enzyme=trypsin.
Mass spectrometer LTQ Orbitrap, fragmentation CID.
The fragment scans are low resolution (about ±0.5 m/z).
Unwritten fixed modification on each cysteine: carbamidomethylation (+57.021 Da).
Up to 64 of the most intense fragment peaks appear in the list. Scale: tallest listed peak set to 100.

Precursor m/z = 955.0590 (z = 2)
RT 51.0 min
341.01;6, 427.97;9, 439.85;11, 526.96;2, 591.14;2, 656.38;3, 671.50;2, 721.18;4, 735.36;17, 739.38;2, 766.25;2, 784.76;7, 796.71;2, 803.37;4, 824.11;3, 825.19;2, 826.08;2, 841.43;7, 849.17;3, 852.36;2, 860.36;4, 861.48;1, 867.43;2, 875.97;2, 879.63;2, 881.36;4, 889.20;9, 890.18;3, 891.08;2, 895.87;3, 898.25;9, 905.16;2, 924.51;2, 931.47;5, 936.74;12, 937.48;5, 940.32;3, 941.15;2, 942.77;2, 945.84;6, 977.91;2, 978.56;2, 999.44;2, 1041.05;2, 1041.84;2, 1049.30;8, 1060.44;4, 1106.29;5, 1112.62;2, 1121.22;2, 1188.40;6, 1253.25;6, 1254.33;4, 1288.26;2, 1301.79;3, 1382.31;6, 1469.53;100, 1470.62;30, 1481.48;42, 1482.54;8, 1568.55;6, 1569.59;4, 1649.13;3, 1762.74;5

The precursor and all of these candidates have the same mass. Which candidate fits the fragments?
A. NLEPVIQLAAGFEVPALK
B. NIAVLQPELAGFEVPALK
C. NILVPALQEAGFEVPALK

C, peptide NILVPALQEAGFEVPALK.

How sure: 0.90
Annotated peaks:
b3: 341.01
y4: 427.97
b4: 439.85
y5: 526.96
b6-NH3: 591.14
b7: 721.18
y14++: 735.36
y15++: 784.76
y7: 803.37
y16++: 841.43
b8: 849.17
y8: 860.36
y8 isotope: 861.48
y17-H2O++ or y17-NH3++: 889.20
y17++: 898.25
parent-H2O++: 945.84
b10: 1049.30
y10: 1060.44
b11: 1106.29
y11: 1188.40
b12: 1253.25
b12 isotope: 1254.33
b13: 1382.31
y14: 1469.53
y14 isotope: 1470.62
b14: 1481.48
b14 isotope: 1482.54
y15: 1568.55
y15 isotope: 1569.59
b17: 1762.74